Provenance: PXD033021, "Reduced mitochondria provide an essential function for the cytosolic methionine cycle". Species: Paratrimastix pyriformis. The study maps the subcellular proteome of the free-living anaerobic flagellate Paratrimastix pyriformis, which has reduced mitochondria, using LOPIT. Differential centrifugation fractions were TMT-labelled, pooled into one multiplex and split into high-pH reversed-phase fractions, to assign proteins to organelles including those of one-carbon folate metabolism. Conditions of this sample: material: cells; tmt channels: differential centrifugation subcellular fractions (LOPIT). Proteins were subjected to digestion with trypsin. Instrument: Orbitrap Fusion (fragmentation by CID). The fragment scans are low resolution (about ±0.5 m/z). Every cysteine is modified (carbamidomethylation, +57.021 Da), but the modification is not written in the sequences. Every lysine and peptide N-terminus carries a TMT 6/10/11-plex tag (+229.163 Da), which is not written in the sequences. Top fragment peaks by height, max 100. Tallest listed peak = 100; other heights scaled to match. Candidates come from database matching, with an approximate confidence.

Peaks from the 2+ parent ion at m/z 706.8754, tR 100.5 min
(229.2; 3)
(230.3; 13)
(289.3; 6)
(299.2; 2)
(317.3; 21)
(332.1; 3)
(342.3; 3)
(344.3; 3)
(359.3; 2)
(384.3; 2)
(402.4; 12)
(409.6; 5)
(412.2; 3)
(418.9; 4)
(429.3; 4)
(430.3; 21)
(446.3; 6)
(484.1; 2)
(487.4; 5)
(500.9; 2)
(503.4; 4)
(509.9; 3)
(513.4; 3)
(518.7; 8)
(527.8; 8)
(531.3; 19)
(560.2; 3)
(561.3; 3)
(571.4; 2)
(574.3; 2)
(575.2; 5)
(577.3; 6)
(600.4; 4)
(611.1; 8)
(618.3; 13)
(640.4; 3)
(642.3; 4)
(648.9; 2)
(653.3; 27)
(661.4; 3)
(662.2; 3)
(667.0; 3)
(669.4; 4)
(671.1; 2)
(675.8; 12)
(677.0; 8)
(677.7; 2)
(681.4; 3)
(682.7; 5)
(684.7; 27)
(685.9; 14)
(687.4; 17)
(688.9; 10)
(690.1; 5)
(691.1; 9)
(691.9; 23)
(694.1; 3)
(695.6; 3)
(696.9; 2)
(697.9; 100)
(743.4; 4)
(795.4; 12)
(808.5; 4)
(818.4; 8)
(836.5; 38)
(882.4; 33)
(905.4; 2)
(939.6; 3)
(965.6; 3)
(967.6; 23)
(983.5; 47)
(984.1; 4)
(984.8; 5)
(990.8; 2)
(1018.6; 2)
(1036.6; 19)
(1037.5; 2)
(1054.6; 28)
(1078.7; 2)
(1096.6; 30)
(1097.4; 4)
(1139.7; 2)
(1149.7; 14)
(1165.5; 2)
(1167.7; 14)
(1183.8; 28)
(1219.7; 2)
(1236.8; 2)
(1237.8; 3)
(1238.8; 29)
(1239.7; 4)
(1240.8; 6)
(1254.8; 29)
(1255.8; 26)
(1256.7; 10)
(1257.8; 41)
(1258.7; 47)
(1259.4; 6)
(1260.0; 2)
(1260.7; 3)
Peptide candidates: {"SLTSSMMSLAR": 0.99}
Mods: only the fixed ones
Error: -0.3 ppm
Intensity explained: 52%
Source protein: PH domain-containing protein (PAPYR_4931, A0ABQ8UIS6)
Location: 256-266
Neutral mass: 1411.736 Da
Identified fragments:
m/z 697.9: prec-H2O++
m/z 983.5: y9
m/z 836.5: b6
m/z 882.4: y8
m/z 1096.6: y10
m/z 1238.8: b10
m/z 1054.6: b8
m/z 967.6: b7
m/z 430.3: b2
m/z 317.3: b1
m/z 531.3: b3
m/z 1036.6: b8-H2O
m/z 687.4: b5-H2O
m/z 1167.7: b9
m/z 1149.7: b9-H2O
m/z 618.3: b4
m/z 402.4: a2
m/z 795.4: y7
m/z 818.4: b6-H2O
m/z 446.3: y4
m/z 577.3: y5
m/z 429.3: y4-NH3
m/z 600.4: b4-H2O
m/z 1239.7: b10 13C
m/z 503.4: a3
m/z 342.3: y3-NH3
m/z 229.2: y2-NH3
m/z 412.2: b2-H2O
m/z 513.4: b3-H2O
m/z 965.6: y9-H2O
m/z 1037.5: b8-H2O 13C
m/z 359.3: y3
m/z 1078.7: y10-H2O